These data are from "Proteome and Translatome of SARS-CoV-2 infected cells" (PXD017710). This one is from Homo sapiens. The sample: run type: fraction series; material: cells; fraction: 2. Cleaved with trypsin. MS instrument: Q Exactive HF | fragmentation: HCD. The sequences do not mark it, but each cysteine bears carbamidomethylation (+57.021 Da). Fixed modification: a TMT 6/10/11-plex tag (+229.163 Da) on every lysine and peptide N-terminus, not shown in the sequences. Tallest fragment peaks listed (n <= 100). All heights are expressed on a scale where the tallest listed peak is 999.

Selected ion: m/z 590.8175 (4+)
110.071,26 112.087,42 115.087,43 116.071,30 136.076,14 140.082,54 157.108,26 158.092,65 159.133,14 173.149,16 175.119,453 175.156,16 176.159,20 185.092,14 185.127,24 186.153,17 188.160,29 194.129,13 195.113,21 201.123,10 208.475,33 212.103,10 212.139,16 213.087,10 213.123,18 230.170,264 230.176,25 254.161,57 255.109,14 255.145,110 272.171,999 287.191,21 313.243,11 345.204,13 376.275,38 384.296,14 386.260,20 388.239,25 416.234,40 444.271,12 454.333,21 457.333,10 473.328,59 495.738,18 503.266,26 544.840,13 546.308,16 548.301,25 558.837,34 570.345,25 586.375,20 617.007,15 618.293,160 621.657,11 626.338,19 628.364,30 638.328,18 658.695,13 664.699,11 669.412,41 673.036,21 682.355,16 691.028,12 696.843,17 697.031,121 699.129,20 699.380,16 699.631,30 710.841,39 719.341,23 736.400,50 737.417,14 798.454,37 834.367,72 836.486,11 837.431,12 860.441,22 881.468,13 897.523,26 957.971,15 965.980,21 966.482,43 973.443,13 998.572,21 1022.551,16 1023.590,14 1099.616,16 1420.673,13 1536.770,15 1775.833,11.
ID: GESDTDRTTVEVKPDPR, probability 0.99
PTMs: only the fixed ones; Elemental formula: C93[13C]8H168N26[15N]2O36; Calculated monoisotopic mass: 2359.2385 Da; Mass error: +1.0 ppm; Organism: Homo sapiens; Precursor neutral mass: 2359.241 Da; Stretches of unproven order: T8-E11, V12-K13
Peaks accounted for: y(1) = 175.119, y(2) = 272.171, b(1) = 287.191, b(2) = 416.234, b(3) = 503.266, b(4) = 618.293, b(5) = 719.341, b(6) = 834.367, b(7)++ = 495.738, b(11) = 1420.673, b(11)++ = 710.841, b(13)+++ = 626.338, b(14)+++ = 658.695, b(15)+++ = 697.031, y(1)-H2O = 157.108, y(1)-NH3 = 158.092, y(2)-H2O = 254.161, y(2)-NH3 = 255.145, b(7)-NH3 = 973.443, a(2) = 388.239, int PD-CO = 185.092, int TV = 201.123, int PD = 213.087, int VK = 457.333, int KPD = 570.345, int EVK = 586.375, int VKPD = 669.412, R-NH3 immonium = 112.087, cleaved tag = 230.170